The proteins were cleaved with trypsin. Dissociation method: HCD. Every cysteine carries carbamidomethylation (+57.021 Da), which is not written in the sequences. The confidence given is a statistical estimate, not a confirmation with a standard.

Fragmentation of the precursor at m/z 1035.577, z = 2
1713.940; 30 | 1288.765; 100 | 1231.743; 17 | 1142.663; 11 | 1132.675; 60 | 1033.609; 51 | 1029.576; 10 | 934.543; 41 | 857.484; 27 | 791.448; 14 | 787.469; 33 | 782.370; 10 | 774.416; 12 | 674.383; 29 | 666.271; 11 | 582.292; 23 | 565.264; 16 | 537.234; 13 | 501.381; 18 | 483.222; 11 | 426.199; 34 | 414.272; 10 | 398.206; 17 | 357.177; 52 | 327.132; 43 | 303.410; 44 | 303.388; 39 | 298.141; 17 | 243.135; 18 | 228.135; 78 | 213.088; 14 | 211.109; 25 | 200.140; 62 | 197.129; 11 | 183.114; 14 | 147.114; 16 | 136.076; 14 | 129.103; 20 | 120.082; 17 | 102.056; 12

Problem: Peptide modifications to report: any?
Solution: No modifications to list.

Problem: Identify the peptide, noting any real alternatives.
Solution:
- NLEPDNVGVVVFGNDKLIK | 0.90

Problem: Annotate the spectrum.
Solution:
102.06 → E immonium
120.08 → F immonium
129.10 → y(1)-18
147.11 → y(1)
200.14 → a(2)
211.11 → b(2)-17
213.09 → PD internal
228.14 → b(2)
243.14 → LE internal
327.13 → PDN internal
357.18 → b(3)
426.20 → PDNV internal
483.22 → PDNVG internal
501.38 → y(4)
582.29 → PDNVGV internal
666.27 → b(6)-17
782.37 → b(7)
787.47 → y(7)
857.48 → y(16)^2
934.54 → y(8)
1033.61 → y(9)
1132.68 → y(10)
1231.74 → y(11)
1288.77 → y(12)

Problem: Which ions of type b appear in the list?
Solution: b2, b3 and b7.

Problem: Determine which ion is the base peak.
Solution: The peak at m/z 1288.765 belongs to y(12), i.e. the last 12 residues (GVVVFGNDKLIK), charge 1+.